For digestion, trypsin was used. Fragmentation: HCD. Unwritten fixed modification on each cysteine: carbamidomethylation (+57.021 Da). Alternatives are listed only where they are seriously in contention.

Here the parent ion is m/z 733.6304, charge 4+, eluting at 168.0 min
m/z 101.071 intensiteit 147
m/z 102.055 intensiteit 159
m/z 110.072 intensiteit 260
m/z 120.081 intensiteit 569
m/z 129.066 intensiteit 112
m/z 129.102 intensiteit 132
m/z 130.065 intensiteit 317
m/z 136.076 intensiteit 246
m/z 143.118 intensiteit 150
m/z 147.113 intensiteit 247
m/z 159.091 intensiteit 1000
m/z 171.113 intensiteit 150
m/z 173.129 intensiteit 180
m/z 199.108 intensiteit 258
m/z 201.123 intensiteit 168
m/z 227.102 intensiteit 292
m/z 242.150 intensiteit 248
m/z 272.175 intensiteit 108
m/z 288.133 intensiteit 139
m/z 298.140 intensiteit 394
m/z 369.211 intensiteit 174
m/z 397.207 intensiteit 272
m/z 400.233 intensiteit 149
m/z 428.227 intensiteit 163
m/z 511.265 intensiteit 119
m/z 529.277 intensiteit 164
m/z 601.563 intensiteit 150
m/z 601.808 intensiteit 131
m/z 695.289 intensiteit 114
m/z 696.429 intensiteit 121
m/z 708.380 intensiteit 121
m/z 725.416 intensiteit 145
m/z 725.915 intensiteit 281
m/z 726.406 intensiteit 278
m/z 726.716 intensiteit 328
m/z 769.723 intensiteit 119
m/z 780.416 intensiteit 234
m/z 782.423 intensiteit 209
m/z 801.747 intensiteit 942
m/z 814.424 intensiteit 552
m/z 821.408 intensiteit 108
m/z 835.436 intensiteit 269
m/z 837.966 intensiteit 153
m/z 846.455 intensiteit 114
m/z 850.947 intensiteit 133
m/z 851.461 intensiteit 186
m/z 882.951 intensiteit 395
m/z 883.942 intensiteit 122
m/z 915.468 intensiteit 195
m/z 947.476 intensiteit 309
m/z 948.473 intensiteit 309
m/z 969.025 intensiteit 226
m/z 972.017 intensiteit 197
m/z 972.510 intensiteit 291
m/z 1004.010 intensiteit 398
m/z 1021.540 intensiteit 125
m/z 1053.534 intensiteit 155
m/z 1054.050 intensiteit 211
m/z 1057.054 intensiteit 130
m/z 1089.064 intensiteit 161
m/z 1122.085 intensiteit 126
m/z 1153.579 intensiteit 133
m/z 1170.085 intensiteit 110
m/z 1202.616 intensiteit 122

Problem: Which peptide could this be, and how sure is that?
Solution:
1. AGLWTPEAVIEHPDAVRQLHM(+15.99)EFLR [99%]

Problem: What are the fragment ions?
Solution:
a2: 101.071
immonium E: 102.055
immonium H: 110.072
immonium F: 120.081
b2: 129.066
internal GL-CO: 143.118
immonium W: 159.091
internal GL: 171.113
internal TP: 199.108
internal PE: 227.102
b3: 242.150
internal WT: 288.133
internal PEA: 298.140
internal PEAV: 397.207
a4: 400.233
b4: 428.227
b5-H2O: 511.265
b5: 529.277
y11²⁺: 708.380
y13-CH4SO²⁺: 782.423
y20³⁺: 801.747
y13²⁺: 814.424
y21³⁺: 835.436
y14-CH4SO²⁺: 850.947
y14²⁺: 882.951
y15-CH4SO²⁺: 915.468
y15²⁺: 947.476
y16-CH4SO²⁺: 972.017
y16-CH4SO²⁺ M+1: 972.510
y16²⁺: 1004.010
y17²⁺: 1053.534
y18²⁺: 1089.064
y19²⁺: 1153.579

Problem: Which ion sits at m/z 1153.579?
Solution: Identity of m/z 1153.579: y19²⁺ - the last 19 residues (EAVIEHPDAVRQLHMEFLR), charge 2+.

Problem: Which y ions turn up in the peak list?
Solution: y11, y13, y14, y15, y16, y17, y18, y19, y20 and y21.

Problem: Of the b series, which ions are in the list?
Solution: b2, b3, b4 and b5.

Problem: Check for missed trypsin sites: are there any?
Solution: 1, C-terminal to R17.